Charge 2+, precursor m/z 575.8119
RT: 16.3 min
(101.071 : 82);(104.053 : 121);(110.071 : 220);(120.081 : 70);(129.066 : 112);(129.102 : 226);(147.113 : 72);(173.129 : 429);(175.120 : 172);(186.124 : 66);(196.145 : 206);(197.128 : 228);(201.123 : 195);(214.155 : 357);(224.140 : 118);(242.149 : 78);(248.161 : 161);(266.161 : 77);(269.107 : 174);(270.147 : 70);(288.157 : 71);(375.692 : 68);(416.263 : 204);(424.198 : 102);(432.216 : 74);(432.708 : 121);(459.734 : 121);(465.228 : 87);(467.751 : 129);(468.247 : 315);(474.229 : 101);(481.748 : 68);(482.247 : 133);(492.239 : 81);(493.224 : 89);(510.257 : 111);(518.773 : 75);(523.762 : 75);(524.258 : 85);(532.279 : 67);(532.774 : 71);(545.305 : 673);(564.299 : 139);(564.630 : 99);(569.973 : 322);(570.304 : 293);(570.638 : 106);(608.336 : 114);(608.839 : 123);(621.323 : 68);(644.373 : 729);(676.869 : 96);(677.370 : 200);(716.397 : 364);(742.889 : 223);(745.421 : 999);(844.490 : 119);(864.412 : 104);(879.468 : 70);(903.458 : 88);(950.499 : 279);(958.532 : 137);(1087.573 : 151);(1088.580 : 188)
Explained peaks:
ion	m/z
y(1)	147.113
y(2)	248.161
y(6)	716.397
y(8)	950.499
b(2)	201.123
b(3)	288.157
b(5)	532.279
b(8)	903.458
y(1)-H2O	129.102
b(3)-H2O	270.147
a(2)	173.129
Q immonium	101.071
F immonium	120.081
Match: SLSFPKQDTK (confident, 99%)
Elemental formula: C51H83N13O17; Backbone bonds with an ion: 6 of 9; Source protein: Diaminopimelate epimerase (dapF, F0REQ0); Position in protein: 22-31; Species: Cellulophaga lytica; Measured neutral mass: 1149.609 Da; Residues the ladder does not order: S1-L2, K6-D8

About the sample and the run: The study covers Cellulophaga lytica and Pseudosulfitobacter pseudonitzschiae. Recorded for this sample: material: cells from agar colonies; medium: RMAR agar (1.2% agar). The sample was digested using trypsin. Fragmentation: HCD; instrument: Orbitrap Exploris 480.